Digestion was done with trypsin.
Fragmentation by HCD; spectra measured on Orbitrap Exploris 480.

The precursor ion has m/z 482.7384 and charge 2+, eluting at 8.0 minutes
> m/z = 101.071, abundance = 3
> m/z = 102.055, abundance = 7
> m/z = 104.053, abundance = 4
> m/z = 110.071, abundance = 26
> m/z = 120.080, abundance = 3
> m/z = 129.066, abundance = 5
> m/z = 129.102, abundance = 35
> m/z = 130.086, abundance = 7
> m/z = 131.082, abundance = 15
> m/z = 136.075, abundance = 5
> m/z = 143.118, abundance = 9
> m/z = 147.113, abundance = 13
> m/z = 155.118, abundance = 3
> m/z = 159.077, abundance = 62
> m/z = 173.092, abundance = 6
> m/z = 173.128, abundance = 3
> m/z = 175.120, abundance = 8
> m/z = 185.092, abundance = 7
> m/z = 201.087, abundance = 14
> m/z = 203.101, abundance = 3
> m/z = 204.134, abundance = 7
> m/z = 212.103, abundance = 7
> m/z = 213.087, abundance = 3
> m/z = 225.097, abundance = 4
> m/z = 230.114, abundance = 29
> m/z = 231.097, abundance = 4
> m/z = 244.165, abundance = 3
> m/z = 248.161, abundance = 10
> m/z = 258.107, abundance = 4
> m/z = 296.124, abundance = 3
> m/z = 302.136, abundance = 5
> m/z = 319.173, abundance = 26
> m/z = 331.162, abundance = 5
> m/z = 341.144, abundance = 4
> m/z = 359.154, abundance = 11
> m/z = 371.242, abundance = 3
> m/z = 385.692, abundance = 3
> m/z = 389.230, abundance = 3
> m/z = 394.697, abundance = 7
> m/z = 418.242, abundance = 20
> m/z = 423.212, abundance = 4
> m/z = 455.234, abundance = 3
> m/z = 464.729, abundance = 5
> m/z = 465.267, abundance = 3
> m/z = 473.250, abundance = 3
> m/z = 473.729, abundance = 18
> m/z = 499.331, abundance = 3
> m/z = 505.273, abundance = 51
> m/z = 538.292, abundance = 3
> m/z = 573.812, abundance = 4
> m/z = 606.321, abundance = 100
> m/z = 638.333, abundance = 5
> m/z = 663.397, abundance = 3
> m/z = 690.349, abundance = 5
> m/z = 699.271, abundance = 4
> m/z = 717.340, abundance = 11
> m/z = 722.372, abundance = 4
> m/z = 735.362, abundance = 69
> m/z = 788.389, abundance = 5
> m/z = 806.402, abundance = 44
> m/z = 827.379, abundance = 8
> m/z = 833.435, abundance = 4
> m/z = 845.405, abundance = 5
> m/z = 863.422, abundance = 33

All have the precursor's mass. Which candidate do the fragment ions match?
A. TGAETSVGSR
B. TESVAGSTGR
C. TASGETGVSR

Option A, TGAETSVGSR. The number of matched b and y ions is 11 for A, 3 for B and 4 for C.

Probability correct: 99%
Marked peaks: internal GA-28 101.071; imm(E) 102.055; internal GA 129.066; a2 131.082; b2 159.077; internal AE-28 173.092; y1 175.120; internal AE 201.087; internal ET-28 203.101; b3-18 212.103; internal ET-18 213.087; b3 230.114; internal ET 231.097; internal GAE 258.107; internal AET 302.136; y3 319.173; a4 331.162; b4-18 341.144; b4 359.154; y8-18^2 394.697; y4 418.242; y9-18^2 423.212; prec-18^2 473.729; y5 505.273; y6 606.321; y7 735.362; y8-18 788.389; y8 806.402; y9-18 845.405; y9 863.422